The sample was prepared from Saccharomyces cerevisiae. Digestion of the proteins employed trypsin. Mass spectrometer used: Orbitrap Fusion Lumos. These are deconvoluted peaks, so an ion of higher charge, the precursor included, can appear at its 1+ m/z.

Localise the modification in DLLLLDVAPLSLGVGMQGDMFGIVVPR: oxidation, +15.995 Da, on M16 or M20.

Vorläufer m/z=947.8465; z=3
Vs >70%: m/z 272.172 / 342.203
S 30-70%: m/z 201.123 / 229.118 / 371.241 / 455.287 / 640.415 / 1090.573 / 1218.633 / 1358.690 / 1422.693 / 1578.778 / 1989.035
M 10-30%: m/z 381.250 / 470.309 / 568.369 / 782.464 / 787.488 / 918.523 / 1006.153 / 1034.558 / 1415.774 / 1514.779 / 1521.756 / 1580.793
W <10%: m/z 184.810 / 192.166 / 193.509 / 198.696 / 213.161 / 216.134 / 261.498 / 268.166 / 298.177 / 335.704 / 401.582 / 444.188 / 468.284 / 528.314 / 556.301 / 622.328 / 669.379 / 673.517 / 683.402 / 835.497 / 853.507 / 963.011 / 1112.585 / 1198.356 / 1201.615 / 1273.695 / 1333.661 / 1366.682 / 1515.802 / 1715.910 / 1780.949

Take y_8 at 918.523, y_10 at 1090.573 and y_11 at 1218.633: this evidence fits M16 and not M20. With the modification at M16, the peptide reads DLLLLDVAPLSLGVGM[Oxidation]QGDMFGIVVPR.

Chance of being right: 99%
Fragment ions: y_2 = 272.172, y_3 = 371.241, y_4 = 470.309, y_6 = 640.415, y_7 = 787.488, y_8 = 918.523, y_10 = 1090.573, y_11 = 1218.633, y_13 = 1422.693, y_14 = 1521.756, y_15 = 1578.778, y_19 = 1989.035, b_2 = 229.118, b_3 = 342.203, b_4 = 455.287, b_5 = 568.369, b_6 = 683.402, b_7 = 782.464, b_8 = 853.507, y_11-NH3 = 1201.615, y_13-CH4SO = 1358.690, y_15-CH4SO = 1514.779, b_8-H2O = 835.497, a_2 = 201.123, internal-IV = 213.161, internal-VAP = 268.166, internal-PLS = 298.177, internal-VAPL = 381.250, internal-PLSLG = 468.284